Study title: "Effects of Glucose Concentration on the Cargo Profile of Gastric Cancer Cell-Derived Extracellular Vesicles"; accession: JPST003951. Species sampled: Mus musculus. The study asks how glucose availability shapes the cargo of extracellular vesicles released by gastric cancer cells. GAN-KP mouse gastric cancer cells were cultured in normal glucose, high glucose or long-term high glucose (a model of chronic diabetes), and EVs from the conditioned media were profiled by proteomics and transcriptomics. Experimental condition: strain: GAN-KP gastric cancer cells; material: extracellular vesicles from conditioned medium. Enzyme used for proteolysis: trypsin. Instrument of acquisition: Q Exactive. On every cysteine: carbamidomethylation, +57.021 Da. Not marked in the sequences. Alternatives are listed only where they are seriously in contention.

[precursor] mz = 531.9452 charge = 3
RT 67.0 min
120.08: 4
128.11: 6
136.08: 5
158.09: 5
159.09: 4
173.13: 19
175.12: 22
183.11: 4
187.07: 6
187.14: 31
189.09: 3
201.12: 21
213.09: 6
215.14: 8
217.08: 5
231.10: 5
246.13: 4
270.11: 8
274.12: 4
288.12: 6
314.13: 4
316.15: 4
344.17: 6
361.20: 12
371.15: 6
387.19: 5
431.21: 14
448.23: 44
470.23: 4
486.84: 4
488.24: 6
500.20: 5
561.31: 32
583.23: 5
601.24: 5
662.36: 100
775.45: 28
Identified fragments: 175.12 is y1; 361.20 is y2; 448.23 is y3; 561.31 is y4; 662.36 is y5; 775.45 is y6; 201.12 is b2; 316.15 is b3; 387.19 is b4; 488.24 is b5; 158.09 is y1-NH3; 344.17 is y2-NH3; 431.21 is y3-NH3; 183.11 is b2-H2O; 470.23 is b5-H2O; 173.13 is a2; 187.07 is int DA; 187.14 is int TI-CO; 189.09 is int TD-CO; 213.09 is int TE-H2O; 215.14 is int TI; 217.08 is int TD; 231.10 is int TE; 246.13 is int SW-CO; 270.11 is int TDA-H2O; 274.12 is int SW; 288.12 is int TDA; 159.09 is imm. W
Hits: {"VTDATETTITISWR": "high"}
Mods: none
Explained intensity: 90%
Bond coverage: 10 of 13
Precursor neutral mass: 1592.814 Da